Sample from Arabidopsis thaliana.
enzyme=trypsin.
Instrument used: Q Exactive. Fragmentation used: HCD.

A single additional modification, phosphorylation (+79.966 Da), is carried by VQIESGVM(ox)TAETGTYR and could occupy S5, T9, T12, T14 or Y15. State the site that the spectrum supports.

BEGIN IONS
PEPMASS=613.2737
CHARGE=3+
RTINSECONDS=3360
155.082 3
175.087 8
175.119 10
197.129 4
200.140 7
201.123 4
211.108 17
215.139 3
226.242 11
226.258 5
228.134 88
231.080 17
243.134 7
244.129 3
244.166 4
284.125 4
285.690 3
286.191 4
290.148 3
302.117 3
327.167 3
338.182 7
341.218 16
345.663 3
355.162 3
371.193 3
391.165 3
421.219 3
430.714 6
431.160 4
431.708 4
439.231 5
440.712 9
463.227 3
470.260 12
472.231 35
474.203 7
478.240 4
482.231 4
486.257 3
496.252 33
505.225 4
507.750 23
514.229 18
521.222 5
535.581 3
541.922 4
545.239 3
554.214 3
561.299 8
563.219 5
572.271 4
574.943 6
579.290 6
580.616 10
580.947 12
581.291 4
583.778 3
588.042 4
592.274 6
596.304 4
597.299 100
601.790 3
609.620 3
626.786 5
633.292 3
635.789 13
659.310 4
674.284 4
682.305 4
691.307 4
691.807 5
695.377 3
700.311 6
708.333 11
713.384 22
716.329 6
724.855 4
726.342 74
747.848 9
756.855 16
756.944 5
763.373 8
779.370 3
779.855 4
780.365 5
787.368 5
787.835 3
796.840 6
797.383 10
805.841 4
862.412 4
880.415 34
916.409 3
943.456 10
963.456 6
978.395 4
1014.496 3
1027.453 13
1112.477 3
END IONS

site: T9 | peptide: VQIESGVM(ox)T(ph)AETGTYR. A modification at T9 accounts for y6 at 726.342, y7 at 797.383 and b10 at 1112.477, whereas one at T12 does not. T9 accounts for y9²⁺ at 563.219, b7 at 713.384 and y8 at 978.395, which S5 cannot do. Ion evidence (y4 at 496.252, y6 at 726.342 and y7 at 797.383) fits T9, not T14.

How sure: almost certain
Annotation:
- y1, 175.119
- a2, 200.140
- b2-NH3, 211.108
- internal IE-CO, 215.139
- b2, 228.134
- internal IE, 243.134
- internal SGV, 244.129
- y5-H2O²⁺, 290.148
- y2, 338.182
- b3, 341.218
- y6-NH3²⁺, 355.162
- internal QIE, 371.193
- internal SGVM(ox), 391.165
- y3-H2O, 421.219
- y3, 439.231
- y8-H3PO4²⁺, 440.712
- b4, 470.260
- y4-H2O, 478.240
- y4, 496.252
- y9-H3PO4²⁺, 514.229
- y9-H2O²⁺, 554.214
- y9²⁺, 563.219
- y5-H2O, 579.290
- p-H3PO4³⁺, 580.616
- p-H3PO4³⁺+i, 580.947
- y11-H3PO4²⁺, 592.274
- b6-H2O, 596.304
- y5, 597.299
- y12-H3PO4²⁺, 635.789
- b7-H2O, 695.377
- y13-H3PO4²⁺, 700.311
- y6-H2O, 708.333
- b7, 713.384
- y6, 726.342
- y14-H3PO4²⁺, 756.855
- y7-H2O, 779.370
- y14-H2O²⁺, 796.840
- y7, 797.383
- y14²⁺, 805.841
- y8-H3PO4, 880.415
- b9-H3PO4, 943.456
- y8, 978.395
- b10-H3PO4, 1014.496
- y9-H3PO4, 1027.453
- b10, 1112.477